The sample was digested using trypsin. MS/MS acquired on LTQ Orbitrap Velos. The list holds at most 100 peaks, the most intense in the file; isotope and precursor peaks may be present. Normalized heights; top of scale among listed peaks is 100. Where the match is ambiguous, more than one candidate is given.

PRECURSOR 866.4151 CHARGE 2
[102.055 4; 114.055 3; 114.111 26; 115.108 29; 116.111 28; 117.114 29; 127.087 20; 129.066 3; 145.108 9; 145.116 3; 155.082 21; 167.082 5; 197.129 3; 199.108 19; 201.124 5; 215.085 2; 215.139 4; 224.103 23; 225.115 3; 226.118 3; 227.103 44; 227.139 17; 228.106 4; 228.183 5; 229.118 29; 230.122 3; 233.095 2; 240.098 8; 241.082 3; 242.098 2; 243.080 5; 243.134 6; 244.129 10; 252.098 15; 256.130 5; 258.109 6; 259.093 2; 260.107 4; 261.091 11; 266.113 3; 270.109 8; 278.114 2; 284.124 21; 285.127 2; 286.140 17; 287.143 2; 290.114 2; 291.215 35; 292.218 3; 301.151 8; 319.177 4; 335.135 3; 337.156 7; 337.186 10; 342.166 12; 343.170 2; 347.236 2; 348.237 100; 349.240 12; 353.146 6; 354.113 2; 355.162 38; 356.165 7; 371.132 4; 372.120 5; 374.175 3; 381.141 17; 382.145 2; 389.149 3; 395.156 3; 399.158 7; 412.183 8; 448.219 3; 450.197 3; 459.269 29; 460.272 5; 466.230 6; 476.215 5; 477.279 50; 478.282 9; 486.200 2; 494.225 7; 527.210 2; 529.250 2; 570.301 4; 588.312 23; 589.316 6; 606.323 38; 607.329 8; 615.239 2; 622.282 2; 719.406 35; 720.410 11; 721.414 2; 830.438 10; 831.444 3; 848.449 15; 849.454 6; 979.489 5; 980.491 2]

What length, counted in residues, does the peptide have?
Peptide length = 14 residues.

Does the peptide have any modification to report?
Yes. To be listed: acetylation on the N-terminus and an iTRAQ 4-plex tag on K14.

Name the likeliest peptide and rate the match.
(+42.01)-ALDGPEQMELEEGK(+144.10), 99%

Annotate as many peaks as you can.
102.055 immonium E, 114.111 tag reporter, 115.108 tag reporter, 116.111 tag reporter, 117.114 tag reporter, 127.087 int(GP-28), 145.108 intact tag, 155.082 int(GP), 199.108 int(PE-28), 201.124 int(LD-28), 215.139 int(EL-28), 227.103 int(PE), 227.139 b2, 228.106 int(PE) isotope, 229.118 int(LD), 230.122 int(LD) isotope, 233.095 int(ME-28), 240.098 int(EQ-18), 241.082 int(EE-18), 243.080 int(ME-18), 243.134 int(EL), 258.109 int(EQ), 259.093 int(EE), 260.107 int(QM), 261.091 int(ME), 266.113 int(GPE-18), 270.109 int(DGP), 284.124 int(GPE), 285.127 int(GPE) isotope, 286.140 int(LDG), 287.143 int(LDG) isotope, 291.215 y1, 292.218 y1 isotope, 342.166 b3, 343.170 b3 isotope, 348.237 y2, 349.240 y2 isotope, 355.162 int(PEQ), 356.165 int(MEL-18), 374.175 int(MEL), 389.149 int(EQM), 412.183 int(GPEQ), 459.269 y3-18, 460.272 y3-18 isotope, 477.279 y3, 478.282 y3 isotope, 486.200 int(PEQM), 588.312 y4-18, 589.316 y4-18 isotope, 606.323 y4, 607.329 y4 isotope, 719.406 y5, 720.410 y5 isotope, 721.414 y5 2nd isotope, 830.438 y6-18, 831.444 y6-18 isotope, 848.449 y6, 849.454 y6 isotope, 979.489 y7, 980.491 y7 isotope

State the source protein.
26S proteasome regulatory subunit 8 (PSMC5, P62195), residues 2 to 15.

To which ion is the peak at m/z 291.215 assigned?
m/z 291.215, ion y1, the last residue (K), charge 1+.